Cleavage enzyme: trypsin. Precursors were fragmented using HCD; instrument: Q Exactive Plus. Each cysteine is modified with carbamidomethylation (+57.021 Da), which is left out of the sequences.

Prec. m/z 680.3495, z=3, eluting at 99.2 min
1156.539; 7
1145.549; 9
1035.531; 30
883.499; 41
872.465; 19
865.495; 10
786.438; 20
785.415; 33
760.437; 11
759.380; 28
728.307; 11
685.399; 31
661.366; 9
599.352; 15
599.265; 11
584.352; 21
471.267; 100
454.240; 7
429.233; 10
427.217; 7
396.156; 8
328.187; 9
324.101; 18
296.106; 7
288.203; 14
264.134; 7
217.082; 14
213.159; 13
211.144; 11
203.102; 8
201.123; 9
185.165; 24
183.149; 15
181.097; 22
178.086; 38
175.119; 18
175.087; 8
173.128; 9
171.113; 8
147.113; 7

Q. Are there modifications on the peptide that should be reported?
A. Negative.

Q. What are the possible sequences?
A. VLDTPLSEGDEPTTLPAQR
Confidence in the match: near certain, 99%
Other possibilities: none found

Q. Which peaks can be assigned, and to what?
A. 173.128 internal LS-CO | 175.119 y1 | 183.149 internal PL-CO | 185.165 a2 | 201.123 internal LS | 203.102 internal TT | 211.144 internal PL | 213.159 b2 | 217.082 internal DT | 328.187 b3 | 427.217 internal LDTP | 429.233 b4 | 454.240 y4-NH3 | 471.267 y4 | 584.352 y5 | 599.265 internal PLSEGD | 685.399 y6 | 786.438 y7 | 865.495 y8-H2O | 883.499 y8 | 1156.539 b11

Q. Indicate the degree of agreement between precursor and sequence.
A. The error is +2.4 ppm, given a calculated m/z of 680.3479.

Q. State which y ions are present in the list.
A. y1, y4, y5, y6, y7 and y8.

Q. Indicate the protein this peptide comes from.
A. Spectrin beta chain (Sptb, Q3UGX2), residues 2156 to 2174.

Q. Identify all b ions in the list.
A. b2, b3, b4 and b11.